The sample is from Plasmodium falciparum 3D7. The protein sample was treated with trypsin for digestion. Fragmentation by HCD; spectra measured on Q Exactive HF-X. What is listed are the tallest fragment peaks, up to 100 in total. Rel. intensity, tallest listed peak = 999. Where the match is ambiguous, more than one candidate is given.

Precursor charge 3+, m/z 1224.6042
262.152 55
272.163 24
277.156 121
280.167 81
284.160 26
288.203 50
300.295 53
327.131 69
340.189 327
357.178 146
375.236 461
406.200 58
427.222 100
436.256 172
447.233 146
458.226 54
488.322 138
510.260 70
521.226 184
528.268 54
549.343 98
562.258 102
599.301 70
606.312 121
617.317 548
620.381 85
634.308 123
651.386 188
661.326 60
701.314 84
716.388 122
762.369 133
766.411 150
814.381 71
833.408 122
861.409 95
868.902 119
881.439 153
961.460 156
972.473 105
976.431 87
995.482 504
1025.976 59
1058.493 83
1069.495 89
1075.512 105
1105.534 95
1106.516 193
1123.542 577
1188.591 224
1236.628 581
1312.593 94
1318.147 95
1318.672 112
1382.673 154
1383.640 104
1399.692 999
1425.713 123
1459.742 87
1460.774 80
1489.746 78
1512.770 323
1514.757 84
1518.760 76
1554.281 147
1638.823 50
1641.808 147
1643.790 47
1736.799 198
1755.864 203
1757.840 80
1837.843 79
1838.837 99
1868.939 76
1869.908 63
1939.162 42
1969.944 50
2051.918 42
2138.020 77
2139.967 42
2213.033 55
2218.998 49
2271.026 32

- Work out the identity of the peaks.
  288.203 y(2), 375.236 y(3), 488.322 y(4), 651.386 y(5), 766.411 y(6), 881.439 y(7), 995.482 y(8), 1123.542 y(9), 1236.628 y(10), 1399.692 y(11), 1512.770 y(12), 1641.808 y(13), 1755.864 y(14), 1868.939 y(15), 277.156 b(2), 406.200 b(3), 521.226 b(4), 634.308 b(5), 762.369 b(6), 833.408 b(7), 961.460 b(8), 1075.512 b(9), 1188.591 b(10), 1459.742 b(13), 1105.534 y(9)-H2O, 1106.516 y(9)-NH3, 1382.673 y(11)-NH3, 1058.493 b(9)-NH3, 606.312 a(5), 272.163 int. TAV, 357.178 int. DIQ, 458.226 int. NETL

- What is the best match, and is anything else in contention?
  1. YLEDIQAQNITAVNETLNEIYLQNDDYISLR [almost certain]

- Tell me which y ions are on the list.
  y2, y3, y4, y5, y6, y7, y8, y9, y10, y11, y12, y13, y14 and y15.

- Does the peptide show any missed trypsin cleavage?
  No site was missed.

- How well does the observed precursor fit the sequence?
  A theoretical m/z of 1224.6074 puts the error at -2.6 ppm.

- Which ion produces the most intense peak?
  The identity of the m/z 1399.692 peak is y(11): the last 11 residues (YLQNDDYISLR), charge 1+.